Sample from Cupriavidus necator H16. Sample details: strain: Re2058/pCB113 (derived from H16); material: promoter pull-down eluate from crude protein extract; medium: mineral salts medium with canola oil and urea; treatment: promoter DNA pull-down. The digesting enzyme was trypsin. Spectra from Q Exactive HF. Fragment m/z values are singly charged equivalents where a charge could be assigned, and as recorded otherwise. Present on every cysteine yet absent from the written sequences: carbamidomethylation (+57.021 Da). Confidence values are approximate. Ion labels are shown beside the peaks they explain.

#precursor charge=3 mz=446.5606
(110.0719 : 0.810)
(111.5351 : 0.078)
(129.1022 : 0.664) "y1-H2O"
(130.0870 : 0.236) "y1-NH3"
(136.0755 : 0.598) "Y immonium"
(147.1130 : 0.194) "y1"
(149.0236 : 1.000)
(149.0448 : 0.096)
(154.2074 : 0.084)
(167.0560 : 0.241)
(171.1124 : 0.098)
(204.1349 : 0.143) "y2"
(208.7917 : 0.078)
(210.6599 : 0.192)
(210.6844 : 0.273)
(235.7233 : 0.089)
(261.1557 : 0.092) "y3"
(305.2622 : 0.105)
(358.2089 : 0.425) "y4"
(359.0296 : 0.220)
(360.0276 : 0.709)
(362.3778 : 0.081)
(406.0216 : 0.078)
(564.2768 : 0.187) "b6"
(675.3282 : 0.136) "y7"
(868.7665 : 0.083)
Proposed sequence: KGSGAYVSETPGGK
Reliability: high, 90%
Mods: none
Chemical formula: C57H92N16O21
Error: -1.7 ppm
Share of listed intensity explained: 38%
Bond coverage: 6 of 13
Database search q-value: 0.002
Precursor neutral mass: 1336.660 Da
Order not fixed by the main ion series: K1-Y6, S8-T10